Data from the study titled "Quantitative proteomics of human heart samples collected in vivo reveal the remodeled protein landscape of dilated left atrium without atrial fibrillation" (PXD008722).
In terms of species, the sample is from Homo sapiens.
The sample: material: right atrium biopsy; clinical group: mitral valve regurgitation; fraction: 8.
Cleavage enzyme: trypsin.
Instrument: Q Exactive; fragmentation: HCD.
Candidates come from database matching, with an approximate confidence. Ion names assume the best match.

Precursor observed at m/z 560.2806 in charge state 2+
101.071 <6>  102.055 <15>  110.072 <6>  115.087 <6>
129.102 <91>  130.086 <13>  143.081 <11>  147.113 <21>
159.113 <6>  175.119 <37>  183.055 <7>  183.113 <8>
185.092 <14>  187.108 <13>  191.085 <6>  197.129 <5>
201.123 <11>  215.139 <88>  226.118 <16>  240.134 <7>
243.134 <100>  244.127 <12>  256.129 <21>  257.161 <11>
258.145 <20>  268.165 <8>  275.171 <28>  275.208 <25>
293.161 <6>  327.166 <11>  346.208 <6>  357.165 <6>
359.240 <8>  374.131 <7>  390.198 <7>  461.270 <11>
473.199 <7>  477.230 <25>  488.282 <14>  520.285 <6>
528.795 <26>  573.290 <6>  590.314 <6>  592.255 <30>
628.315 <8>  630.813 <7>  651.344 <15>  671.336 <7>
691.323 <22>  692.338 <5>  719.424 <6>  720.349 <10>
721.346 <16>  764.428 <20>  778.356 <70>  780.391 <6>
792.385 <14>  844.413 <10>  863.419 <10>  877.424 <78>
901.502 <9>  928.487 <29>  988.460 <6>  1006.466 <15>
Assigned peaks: 147.113 (y1 +K), 275.171 (y2 +Q), 390.198 (y3 +D), 477.230 (y4 +S), 592.255 (y5 +D), 691.323 (y6 +V), 778.356 (y7 +S), 877.424 (y8 +V), 1006.466 (y9 +E), 243.134 (b2 +LE), 129.102 (y1-H2O), 130.086 (y1-NH3), 257.161 (y2-H2O), 258.145 (y2-NH3), 988.460 (y9-H2O), 215.139 (a2), 159.113 (internal-VS-CO), 187.108 (internal-VS), 101.071 (imm(Q)), 102.055 (imm(E))
Candidates:
1. LEVSVDSDQK	very high
PTMs: none
Monoisotopic mass: 1118.5455 Da
Precursor mass error: +1.0 ppm
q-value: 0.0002